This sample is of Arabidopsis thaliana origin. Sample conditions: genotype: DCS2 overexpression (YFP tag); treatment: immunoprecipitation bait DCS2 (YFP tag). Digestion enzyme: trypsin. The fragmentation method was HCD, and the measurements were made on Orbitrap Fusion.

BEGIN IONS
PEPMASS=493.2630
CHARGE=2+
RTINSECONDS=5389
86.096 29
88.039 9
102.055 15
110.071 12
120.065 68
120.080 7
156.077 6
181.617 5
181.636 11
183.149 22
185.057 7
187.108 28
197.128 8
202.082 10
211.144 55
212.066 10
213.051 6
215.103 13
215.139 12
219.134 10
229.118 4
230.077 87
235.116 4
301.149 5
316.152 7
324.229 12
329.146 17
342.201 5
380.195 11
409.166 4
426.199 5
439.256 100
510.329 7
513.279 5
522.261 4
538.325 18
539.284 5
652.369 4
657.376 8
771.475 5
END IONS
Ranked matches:
* DNVPLIDVT (very strong, 99%)
PTMs: none
Molecular formula: C43H72N10O16
Monoisotopic mass: 984.5128 Da
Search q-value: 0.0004
Measured neutral mass: 984.511 Da
Residues the ladder does not order: D1-N2
Matched peaks: 439.256 PLID internal | 230.077 b2 | 120.065 y1 | 211.144 PL internal | 86.096 L/I immonium | 187.108 DV-28 internal | 183.149 PL-28 internal | 538.325 PLIDV internal | 329.146 b3 | 102.055 y1-18 | 215.103 DV internal | 324.229 PLI internal | 212.066 b2-18 | 219.134 y2 | 202.082 a2 | 88.039 a1 | 197.128 VP internal | 657.376 y6 | 316.152 y3-18 | 213.051 b2-17 | 342.201 LID internal | 301.149 a3 | 539.284 b5 | 426.199 b4 | 522.261 b5-17 | 229.118 ID internal | 652.369 b6